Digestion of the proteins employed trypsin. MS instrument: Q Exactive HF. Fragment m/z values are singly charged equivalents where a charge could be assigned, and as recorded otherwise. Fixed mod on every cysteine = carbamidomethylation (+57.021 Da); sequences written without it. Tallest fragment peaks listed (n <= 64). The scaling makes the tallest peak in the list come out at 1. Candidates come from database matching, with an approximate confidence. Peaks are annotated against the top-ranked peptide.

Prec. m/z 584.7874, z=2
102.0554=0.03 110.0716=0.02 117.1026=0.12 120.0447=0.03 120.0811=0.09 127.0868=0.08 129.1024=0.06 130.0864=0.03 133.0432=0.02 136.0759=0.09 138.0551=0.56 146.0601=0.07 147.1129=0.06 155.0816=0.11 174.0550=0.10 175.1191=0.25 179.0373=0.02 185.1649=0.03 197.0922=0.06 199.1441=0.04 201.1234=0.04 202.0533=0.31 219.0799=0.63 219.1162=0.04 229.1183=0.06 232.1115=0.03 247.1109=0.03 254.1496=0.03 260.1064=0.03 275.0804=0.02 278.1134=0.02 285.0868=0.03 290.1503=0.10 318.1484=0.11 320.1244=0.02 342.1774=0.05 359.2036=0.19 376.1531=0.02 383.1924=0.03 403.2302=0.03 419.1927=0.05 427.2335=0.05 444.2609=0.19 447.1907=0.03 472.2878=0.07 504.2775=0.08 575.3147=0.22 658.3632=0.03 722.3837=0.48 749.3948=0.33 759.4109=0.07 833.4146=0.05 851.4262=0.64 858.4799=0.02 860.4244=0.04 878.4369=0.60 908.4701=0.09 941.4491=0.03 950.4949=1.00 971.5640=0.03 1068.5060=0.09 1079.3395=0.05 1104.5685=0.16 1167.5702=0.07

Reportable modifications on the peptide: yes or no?
Yes. Modification list: oxidation on M2.

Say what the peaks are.
| m/z | ion |
|---|---|
| 102.0554 | immonium E |
| 120.0811 | immonium F |
| 155.0816 | b2-CH4SO |
| 175.1191 | y1 |
| 201.1234 | int(VE-CO) |
| 219.0799 | b2 |
| 219.1162 | int(M(+15.99)V-CO) |
| 229.1183 | int(VE) |
| 247.1109 | int(M(+15.99)V) |
| 254.1496 | b3-CH4SO |
| 318.1484 | b3 |
| 376.1531 | int(M(+15.99)VE) |
| 383.1924 | b4-CH4SO |
| 403.2302 | y3 |
| 419.1927 | a4 |
| 447.1907 | b4 |
| 504.2775 | y4 |
| 575.3147 | y5 |
| 722.3837 | y6 |
| 833.4146 | y7-H2O |
| 851.4262 | y7 |
| 950.4949 | y8 |

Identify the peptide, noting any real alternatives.
AM(+15.99)VEFATLDR (confidence 0.99)

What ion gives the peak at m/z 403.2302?
Assignment for m/z 403.2302: y3, i.e. the last 3 residues (LDR), charge 1+.

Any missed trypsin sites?
None present.